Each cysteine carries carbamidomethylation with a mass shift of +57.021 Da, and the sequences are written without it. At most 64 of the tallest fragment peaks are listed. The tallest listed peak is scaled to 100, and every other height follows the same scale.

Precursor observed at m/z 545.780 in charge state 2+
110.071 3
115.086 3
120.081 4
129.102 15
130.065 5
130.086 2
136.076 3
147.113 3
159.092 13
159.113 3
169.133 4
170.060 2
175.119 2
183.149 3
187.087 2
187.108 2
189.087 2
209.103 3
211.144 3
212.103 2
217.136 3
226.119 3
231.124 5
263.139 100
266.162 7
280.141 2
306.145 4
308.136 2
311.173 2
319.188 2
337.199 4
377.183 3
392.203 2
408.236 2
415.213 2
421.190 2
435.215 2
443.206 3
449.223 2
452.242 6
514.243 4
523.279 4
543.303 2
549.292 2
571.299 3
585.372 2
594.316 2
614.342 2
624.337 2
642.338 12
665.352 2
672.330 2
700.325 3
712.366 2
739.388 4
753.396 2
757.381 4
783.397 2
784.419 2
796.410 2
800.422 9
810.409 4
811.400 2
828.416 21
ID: KHAAYAWPF [very high]
Elemental formula: C55H71N13O11 | Backbone bonds with an ion: 6 of 8 | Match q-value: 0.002 | Cleavage: one end was not made by the enzyme | Residues whose order the peaks leave open: K1-H2, P8-F9
Labelled peaks:
110.071 3 immonium H
115.086 3 ?
120.081 4 immonium F
129.102 15 ?
130.065 5 ?
130.086 2 ?
136.076 3 immonium Y
147.113 3 ?
159.092 13 immonium W
159.113 3 ?
169.133 4 ?
170.060 2 ?
175.119 2 ?
183.149 3 ?
187.087 2 ?
187.108 2 ?
189.087 2 ?
209.103 3 int. HA
211.144 3 ?
212.103 2 ?
217.136 3 ?
226.119 3 ?
231.124 5 ?
263.139 100 y2
266.162 7 b2
280.141 2 int. HAA
306.145 4 int. AAY
308.136 2 ?
311.173 2 ?
319.188 2 b3-H2O
337.199 4 b3
377.183 3 int. AAYA
392.203 2 ?
408.236 2 b4
415.213 2 ?
421.190 2 int. YAW
435.215 2 ?
443.206 3 int. HAAY
449.223 2 y3
452.242 6 ?
514.243 4 ?
523.279 4 ?
543.303 2 a5
549.292 2 ?
571.299 3 b5
585.372 2 ?
594.316 2 ?
614.342 2 a6
624.337 2 ?
642.338 12 b6
665.352 2 ?
672.330 2 ?
700.325 3 ?
712.366 2 ?
739.388 4 ?
753.396 2 ?
757.381 4 ?
783.397 2 ?
784.419 2 ?
796.410 2 ?
800.422 9 a7
810.409 4 b7-H2O
811.400 2 ?
828.416 21 b7

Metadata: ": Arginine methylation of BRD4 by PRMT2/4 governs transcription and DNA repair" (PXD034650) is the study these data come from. Organism of origin: Homo sapiens. For digestion, trypsin was used. Setup: Orbitrap Fusion Lumos, HCD.